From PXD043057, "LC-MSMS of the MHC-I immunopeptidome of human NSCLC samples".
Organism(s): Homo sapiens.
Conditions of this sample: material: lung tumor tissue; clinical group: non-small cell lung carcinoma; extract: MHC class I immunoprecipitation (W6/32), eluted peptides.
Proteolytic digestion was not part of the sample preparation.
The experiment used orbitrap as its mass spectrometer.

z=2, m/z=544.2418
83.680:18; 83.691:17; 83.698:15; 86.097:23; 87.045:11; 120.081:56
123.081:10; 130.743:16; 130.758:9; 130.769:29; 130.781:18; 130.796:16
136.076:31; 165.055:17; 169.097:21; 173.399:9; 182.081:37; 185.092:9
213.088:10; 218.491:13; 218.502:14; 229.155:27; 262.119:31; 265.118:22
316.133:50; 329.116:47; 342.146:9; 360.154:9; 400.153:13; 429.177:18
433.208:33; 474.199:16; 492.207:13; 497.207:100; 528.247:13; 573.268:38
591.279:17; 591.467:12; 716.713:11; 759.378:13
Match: ETFNVPAM[Oxidation]Y, probability 0.99
Mods: oxidation on M8 | Share of listed intensity explained: 62% | Bonds covered: 5 of 8 | Measured neutral mass: 1086.469 Da | Residues the ladder does not order: E1-N4
Identified fragments:
83.680:18 (unknown); 83.691:17 (unknown); 83.698:15 (unknown); 86.097:23 (unknown); 87.045:11 (unknown); 120.081:56 (immonium F)
123.081:10 (unknown); 130.743:16 (unknown); 130.758:9 (unknown); 130.769:29 (unknown); 130.781:18 (unknown); 130.796:16 (unknown)
136.076:31 (immonium Y); 165.055:17 (unknown); 169.097:21 (int PA); 173.399:9 (unknown); 182.081:37 (y1); 185.092:9 (unknown)
213.088:10 (b2-H2O); 218.491:13 (unknown); 218.502:14 (unknown); 229.155:27 (unknown); 262.119:31 (int FN); 265.118:22 (y2-CH4SO)
316.133:50 (int PAM[Oxidation]); 329.116:47 (y2); 342.146:9 (unknown); 360.154:9 (b3-H2O); 400.153:13 (y3); 429.177:18 (unknown)
433.208:33 (y4-CH4SO); 474.199:16 (b4-H2O); 492.207:13 (b4); 497.207:100 (y4); 528.247:13 (unknown); 573.268:38 (b5-H2O)
591.279:17 (b5); 591.467:12 (unknown); 716.713:11 (unknown); 759.378:13 (b7)